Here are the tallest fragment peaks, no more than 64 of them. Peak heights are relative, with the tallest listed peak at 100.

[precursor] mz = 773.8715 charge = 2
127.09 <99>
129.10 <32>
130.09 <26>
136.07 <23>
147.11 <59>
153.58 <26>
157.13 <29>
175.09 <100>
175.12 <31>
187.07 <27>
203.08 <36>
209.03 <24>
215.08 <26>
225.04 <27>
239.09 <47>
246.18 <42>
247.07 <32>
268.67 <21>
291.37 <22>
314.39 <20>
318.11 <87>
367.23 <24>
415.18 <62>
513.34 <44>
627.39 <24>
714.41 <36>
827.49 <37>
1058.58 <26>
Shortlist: {"AMDATDDLSNPAVVK": "confident"}
Modifications: none; Formula: C64H107N17O25S; Organism: Nitrospira moscoviensis; Stretches of unproven order: A1-M2, A4-D7, S9-N10, P11-V13
Fragment annotation: 129.10 [y1-H2O], 130.09 [y1-NH3], 147.11 [y1], 175.09 [a2], 187.07 [int DA], 203.08 [b2], 246.18 [y2], 247.07 [int MD], 318.11 [b3], 367.23 [int PAVV], 513.34 [y5], 714.41 [y7], 827.49 [y8]

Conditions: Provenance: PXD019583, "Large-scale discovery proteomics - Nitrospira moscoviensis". Sample organism: Nitrospira moscoviensis. Recorded for this sample: run type: fraction series; strain: M-1; genome: NZ_CP011801.1; material: cells; medium: NOB mineral salts medium with nitrite; setting: membrane bioreactor, steady state; extract: soluble protein fraction, high pH reversed-phase fractionated; fraction: high pH fraction 2. The proteins had been digested by trypsin. MS/MS acquired on Q Exactive.